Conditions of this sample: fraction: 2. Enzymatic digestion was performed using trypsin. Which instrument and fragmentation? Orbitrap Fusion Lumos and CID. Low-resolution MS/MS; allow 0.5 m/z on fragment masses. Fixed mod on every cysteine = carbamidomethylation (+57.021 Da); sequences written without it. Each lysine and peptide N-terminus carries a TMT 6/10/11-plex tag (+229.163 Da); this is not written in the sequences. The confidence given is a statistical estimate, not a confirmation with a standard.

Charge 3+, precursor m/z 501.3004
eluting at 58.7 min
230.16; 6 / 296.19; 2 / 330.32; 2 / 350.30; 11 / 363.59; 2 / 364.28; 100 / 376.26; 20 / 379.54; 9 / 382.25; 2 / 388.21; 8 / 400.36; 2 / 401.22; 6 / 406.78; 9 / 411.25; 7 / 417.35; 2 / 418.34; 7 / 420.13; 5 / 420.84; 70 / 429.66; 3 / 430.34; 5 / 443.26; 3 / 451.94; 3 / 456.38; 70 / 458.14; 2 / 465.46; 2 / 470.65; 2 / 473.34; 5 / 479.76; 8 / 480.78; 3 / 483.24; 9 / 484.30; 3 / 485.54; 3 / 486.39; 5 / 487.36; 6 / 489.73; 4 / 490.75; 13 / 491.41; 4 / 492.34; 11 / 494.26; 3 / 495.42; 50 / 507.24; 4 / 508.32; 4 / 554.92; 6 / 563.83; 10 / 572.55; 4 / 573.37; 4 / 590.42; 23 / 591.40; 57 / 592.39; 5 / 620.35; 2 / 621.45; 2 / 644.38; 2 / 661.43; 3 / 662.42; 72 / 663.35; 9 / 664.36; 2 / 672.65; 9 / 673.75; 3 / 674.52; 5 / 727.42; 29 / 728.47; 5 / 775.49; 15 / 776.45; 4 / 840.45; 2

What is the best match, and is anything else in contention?
NVFHIASQK (99%)

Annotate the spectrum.
364.28 = b4(2+) | 376.26 = y1 | 388.21 = y5(2+) | 420.84 = b5(2+) | 443.26 = b2 | 456.38 = b6(2+) | 487.36 = y2-17 | 490.75 = b7-18(2+) | 495.42 = precursor-18(3+) | 563.83 = b8(2+) | 590.42 = b3 | 591.40 = y3 | 592.39 = y3 M+1 | 662.42 = y4 | 663.35 = y4 M+1 | 727.42 = b4 | 728.47 = b4 M+1 | 775.49 = y5 | 776.45 = y5 M+1 | 840.45 = b5

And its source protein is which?
Ribosomal biogenesis factor (RBIS, Q8N0T1), residues 13 to 21.

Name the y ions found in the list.
y1, y3, y4 and y5.

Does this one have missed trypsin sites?
Zero.